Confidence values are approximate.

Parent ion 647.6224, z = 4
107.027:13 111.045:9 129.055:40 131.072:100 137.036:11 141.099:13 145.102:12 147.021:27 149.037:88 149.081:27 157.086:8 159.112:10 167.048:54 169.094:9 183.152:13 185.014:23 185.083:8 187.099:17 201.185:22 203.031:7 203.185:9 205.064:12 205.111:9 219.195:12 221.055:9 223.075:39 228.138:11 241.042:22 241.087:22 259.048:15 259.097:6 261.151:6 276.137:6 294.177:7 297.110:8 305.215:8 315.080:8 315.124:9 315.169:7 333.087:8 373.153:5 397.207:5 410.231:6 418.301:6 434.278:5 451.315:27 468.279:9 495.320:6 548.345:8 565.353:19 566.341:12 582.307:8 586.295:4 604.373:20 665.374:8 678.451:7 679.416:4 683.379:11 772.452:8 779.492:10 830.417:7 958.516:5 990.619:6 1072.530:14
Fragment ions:
* 451.315 = y1 +K(+304.21)
* 565.353 = y2 +N
* 678.451 = y3 +L
* 779.492 = y4 +T
* 495.320 = y6^2 +PI
* 468.279 = b1 +(+304.21)-Y
* 582.307 = b3 +GG
* 683.379 = b4 +T
* 1072.530 = b7 +FQN
* 548.345 = y2-17
* 305.215 = intact tag
ID: (+304.21)-YGGTFQNVSVQLPITLNK(+304.21)
Posterior probability: 0.90
PTMs: an iTRAQ 8-plex tag on the N-terminus and an iTRAQ 8-plex tag on K18; Precursor mass error: -1.0 ppm; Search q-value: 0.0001; Protein match: AP-2 complex subunit alpha-2 (AP2A2, O94973); Position in protein: 808-825; Protein's organism: Homo sapiens; Measured neutral mass: 2586.460 Da; Order not fixed by the main ion series: F5-N7, V8-L12, P13-I14

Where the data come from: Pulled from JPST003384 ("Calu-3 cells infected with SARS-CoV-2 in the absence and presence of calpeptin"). Material from Homo sapiens was analysed. Experimental condition: strain: Calu-3; material: cells. Cleavage enzyme: trypsin. What were the spectra measured on? TripleTOF 5600.